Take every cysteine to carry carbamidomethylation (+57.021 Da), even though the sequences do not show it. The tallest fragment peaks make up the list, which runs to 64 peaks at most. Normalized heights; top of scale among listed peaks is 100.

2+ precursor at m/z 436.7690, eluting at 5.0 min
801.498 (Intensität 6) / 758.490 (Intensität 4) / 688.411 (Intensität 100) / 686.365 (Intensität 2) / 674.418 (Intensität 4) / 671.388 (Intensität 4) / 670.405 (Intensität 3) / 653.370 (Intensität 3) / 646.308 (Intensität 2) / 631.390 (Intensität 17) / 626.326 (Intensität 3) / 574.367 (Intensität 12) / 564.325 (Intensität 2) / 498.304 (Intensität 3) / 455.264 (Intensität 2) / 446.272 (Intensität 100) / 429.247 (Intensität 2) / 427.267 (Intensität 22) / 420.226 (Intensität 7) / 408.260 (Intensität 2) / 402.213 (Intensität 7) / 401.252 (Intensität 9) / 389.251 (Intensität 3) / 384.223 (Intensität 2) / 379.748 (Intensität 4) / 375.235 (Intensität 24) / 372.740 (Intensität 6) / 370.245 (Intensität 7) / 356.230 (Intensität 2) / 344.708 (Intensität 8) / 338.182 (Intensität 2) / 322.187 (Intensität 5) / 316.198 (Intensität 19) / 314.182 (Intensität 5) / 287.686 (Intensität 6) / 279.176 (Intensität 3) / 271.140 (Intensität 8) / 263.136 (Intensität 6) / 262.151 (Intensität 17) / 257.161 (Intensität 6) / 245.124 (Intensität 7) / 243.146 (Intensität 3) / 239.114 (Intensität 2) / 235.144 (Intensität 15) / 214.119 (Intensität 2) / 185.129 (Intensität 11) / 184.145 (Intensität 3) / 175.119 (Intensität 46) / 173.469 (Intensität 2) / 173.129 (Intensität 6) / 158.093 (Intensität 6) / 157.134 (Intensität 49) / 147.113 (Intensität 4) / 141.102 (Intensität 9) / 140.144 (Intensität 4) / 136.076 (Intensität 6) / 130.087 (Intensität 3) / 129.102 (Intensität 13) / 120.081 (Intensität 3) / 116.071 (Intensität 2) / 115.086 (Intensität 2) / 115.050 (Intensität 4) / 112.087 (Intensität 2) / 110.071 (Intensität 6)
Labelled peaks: 112.087 = imm. R-NH3, 157.134 = a2, 158.093 = y1-NH3, 175.119 = y1, 185.129 = b2, 245.124 = y2-NH3, 262.151 = y2, 314.182 = internal K(gg)A, 344.708 = y5²⁺, 356.230 = internal LK(gg), 375.235 = y3, 401.252 = y6²⁺, 427.267 = b3, 429.247 = y4-NH3, 446.272 = y4, 498.304 = b4, 670.405 = y5-H2O, 671.388 = y5-NH3, 688.411 = y5, 801.498 = y6
Peptide call: ALK(gg)AISR
Posterior probability: 0.99
Modifications: a diglycine remnant of ubiquitin on K3 | Chemical formula: C37H69N13O11 | Theoretical neutral mass: 871.5239 Da | Mass error: -0.6 ppm | Intensity explained: 64% | Measured neutral mass: 871.523 Da

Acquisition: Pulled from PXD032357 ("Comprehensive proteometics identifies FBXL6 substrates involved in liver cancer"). In terms of species, the sample is from Mus musculus. Recorded for this sample: material: liver tissue; health: normal tissue. The enzyme used for digestion was trypsin. The fragmentation method was HCD, and the measurements were made on Orbitrap Fusion.